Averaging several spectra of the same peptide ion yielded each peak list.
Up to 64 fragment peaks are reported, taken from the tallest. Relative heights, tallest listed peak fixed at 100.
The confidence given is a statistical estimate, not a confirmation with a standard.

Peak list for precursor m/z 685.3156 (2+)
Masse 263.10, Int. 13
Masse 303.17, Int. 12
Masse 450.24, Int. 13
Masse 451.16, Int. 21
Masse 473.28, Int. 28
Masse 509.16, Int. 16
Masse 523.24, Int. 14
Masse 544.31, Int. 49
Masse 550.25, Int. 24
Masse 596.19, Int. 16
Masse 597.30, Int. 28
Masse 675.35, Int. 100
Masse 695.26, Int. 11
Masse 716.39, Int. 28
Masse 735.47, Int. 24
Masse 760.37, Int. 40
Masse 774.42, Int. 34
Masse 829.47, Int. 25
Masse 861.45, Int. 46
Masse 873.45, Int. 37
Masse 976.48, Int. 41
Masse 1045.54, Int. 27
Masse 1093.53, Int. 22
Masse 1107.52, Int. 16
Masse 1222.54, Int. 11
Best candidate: FDMDSVMAAVQR - 99%
Modified residues: none; Chemical formula: C57H92N16O19S2; Calculated monoisotopic mass: 1368.6166 Da; Cleavages seen: 9 of 11; Order taken from the database: A9-V10, Q11-R12
Assigned peaks:
Masse 263.10, Int. 13 b2
Masse 303.17, Int. 12 y2
Masse 450.24, Int. 13 ?
Masse 451.16, Int. 21 ?
Masse 473.28, Int. 28 y4
Masse 509.16, Int. 16 b4
Masse 523.24, Int. 14 ?
Masse 544.31, Int. 49 y5
Masse 550.25, Int. 24 ?
Masse 596.19, Int. 16 b5
Masse 597.30, Int. 28 ?
Masse 675.35, Int. 100 y6
Masse 695.26, Int. 11 b6
Masse 716.39, Int. 28 ?
Masse 735.47, Int. 24 ?
Masse 760.37, Int. 40 ?
Masse 774.42, Int. 34 y7
Masse 829.47, Int. 25 ?
Masse 861.45, Int. 46 y8
Masse 873.45, Int. 37 ?
Masse 976.48, Int. 41 y9
Masse 1045.54, Int. 27 ?
Masse 1093.53, Int. 22 ?
Masse 1107.52, Int. 16 y10
Masse 1222.54, Int. 11 y11

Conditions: The origin of the sample is Zea mays. Precursors were fragmented using CID.